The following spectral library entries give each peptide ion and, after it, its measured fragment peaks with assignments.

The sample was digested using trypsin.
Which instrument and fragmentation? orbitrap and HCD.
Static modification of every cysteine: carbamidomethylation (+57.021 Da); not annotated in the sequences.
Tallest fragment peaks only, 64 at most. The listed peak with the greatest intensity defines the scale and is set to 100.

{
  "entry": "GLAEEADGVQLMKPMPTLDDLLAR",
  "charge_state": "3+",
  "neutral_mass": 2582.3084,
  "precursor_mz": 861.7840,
  "mz": [120.081,129.101,133.043,133.061,136.076,143.118,147.076,159.092,171.113,175.119,199.108,201.087,226.463,227.102,242.148,244.095,244.166,285.156,326.172,341.218,413.201,424.166,488.284,507.285,587.349,599.304,673.874,674.371,685.384,715.451,762.239,797.397,828.526,845.420,859.455,871.464,949.517,991.597,1007.036,1007.527,1013.563,1021.578,1036.362,1042.552,1107.064,1118.394,1119.399,1120.374,1120.651,1121.631,1137.391,1138.397,1171.592,1172.090,1207.103,1235.450,1236.485,1237.473,1241.648,1336.714,1346.747,1347.729,1369.766,1496.738],
  "i": [19,42,13,15,28,63,23,15,50,14,24,34,27,50,30,12,21,14,23,68,12,14,12,18,15,12,27,37,13,16,16,61,13,15,13,17,19,19,19,37,39,32,14,26,30,17,23,13,16,20,12,13,17,30,22,15,28,20,100,24,55,76,13,16],
  "ann": ["","","","","","a2","","","b2","y1","","","","","b3","int ADG","","int GVQ","","int VQL","","","","y9^2+","y5","","","","y12^2+","","","","","","","y15^2+","y17^2+","","y18^2+","","y9","","","y19^2+","y20^2+","","","","","","","","y21^2+","y21^2+ iso1","y22^2+","","","","y11","","","","y12",""]
}
Chance of being right: 90%

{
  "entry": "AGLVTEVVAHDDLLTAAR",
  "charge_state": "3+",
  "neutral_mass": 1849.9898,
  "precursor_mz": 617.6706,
  "mz": [120.081,129.066,129.102,130.065,136.075,147.113,159.098,159.113,175.118,187.109,204.134,216.098,217.083,217.138,226.461,231.098,233.132,242.150,249.158,261.125,261.156,319.160,330.163,372.186,379.162,390.197,412.122,429.219,483.193,488.279,503.284,506.262,522.269,568.213,591.315,640.843,650.351,661.323,670.329,705.873,707.369,726.873,755.894,771.638,793.390,805.424,805.933,806.437,834.908,871.433,874.462,957.449,974.447,978.496,987.438,989.448,1011.515,1012.534,1082.561,1102.515,1181.621,1213.525,1338.621,1350.655],
  "i": [7,5,12,100,26,13,7,47,6,13,9,21,9,18,13,6,16,21,8,8,22,10,12,6,16,19,14,9,5,6,15,9,7,7,8,6,8,7,19,8,59,6,35,6,13,9,11,21,8,7,6,6,5,6,8,16,11,9,11,7,8,10,6,7],
  "ann": ["","b2","","","","","y3^2+","","y1","","","","","","","","","b3","","","","","","","","","","y8-NH3^2+","","","","y9^2+","","","y11^2+","y12^2+","","","","","","","y14^2+","","","y15^2+","y15^2+ iso1","y15^2+ iso2","","","y8","","","","","","y9","","y10","","y11","","",""]
}
Chance of being right: 99%

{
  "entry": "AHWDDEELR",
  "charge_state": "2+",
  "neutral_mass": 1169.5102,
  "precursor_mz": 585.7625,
  "mz": [129.102,130.087,136.087,138.615,141.102,144.081,147.077,147.113,159.113,166.062,169.098,169.134,171.092,173.129,175.119,181.109,182.059,187.108,187.143,192.077,197.129,209.104,215.140,223.073,226.470,240.098,241.082,242.150,252.135,257.124,257.159,258.108,258.143,268.163,275.135,275.172,280.129,284.176,288.204,295.145,297.155,298.140,312.170,329.196,381.178,388.218,395.183,398.202,403.176,426.199,440.229,541.350,546.290,550.242,568.244,569.271,661.316,768.342,769.339,776.339,794.348,869.380,870.393,962.420],
  "i": [13,4,4,3,7,30,9,5,6,8,6,8,31,5,10,11,3,4,3,13,4,50,4,4,10,15,12,20,4,89,5,100,5,4,75,5,15,29,11,9,18,7,27,4,9,13,7,5,4,14,50,15,6,22,6,7,8,5,8,19,4,5,13,67],
  "ann": ["","","","","","","","","","","","","","","y1","a2","","","","","","b2","","","","","","","","","","","","","","","","","y2","","","","","","","","b3","","","","","","y4","y8^2+","","","y5","","","y6","","","","y7"]
}
Chance of being right: 99%

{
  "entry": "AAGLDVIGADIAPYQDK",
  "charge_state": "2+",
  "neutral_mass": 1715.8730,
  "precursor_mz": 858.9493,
  "mz": [120.081,129.102,133.061,136.076,141.102,147.113,159.092,169.098,169.133,175.119,187.071,197.129,200.104,226.472,227.103,242.151,268.167,285.194,286.141,323.136,341.145,357.175,389.181,390.196,392.156,414.198,426.201,428.211,499.287,504.206,527.291,539.279,545.236,555.215,573.234,644.335,650.314,686.318,705.315,721.345,757.354,759.365,778.354,818.393,834.432,841.477,846.392,893.083,905.431,949.471,959.481,1020.503,1030.508,1033.492,1077.520,1143.582,1144.583,1161.554,1190.605,1289.668,1290.636,1339.131,1404.724,1405.684],
  "i": [10,25,13,24,11,9,10,15,11,14,12,11,17,10,11,13,11,13,15,11,20,13,11,10,24,11,17,26,20,10,30,33,9,21,12,50,100,16,35,31,9,10,9,9,14,11,32,9,27,23,20,20,30,28,92,18,19,19,58,14,12,12,20,11],
  "ann": ["","y1-H2O","","immonium Y","","y1","","","","","","","b3","","","","","","int GLD","","","int AGLD","int PYQ","y3","","","","b5","a6","int PYQD","b6","","","","","","y5","","","y6","","","","","y7","","","","","y8","","y9","","","y10","","","","y11","y12","","","y13",""]
}
Chance of being right: 90%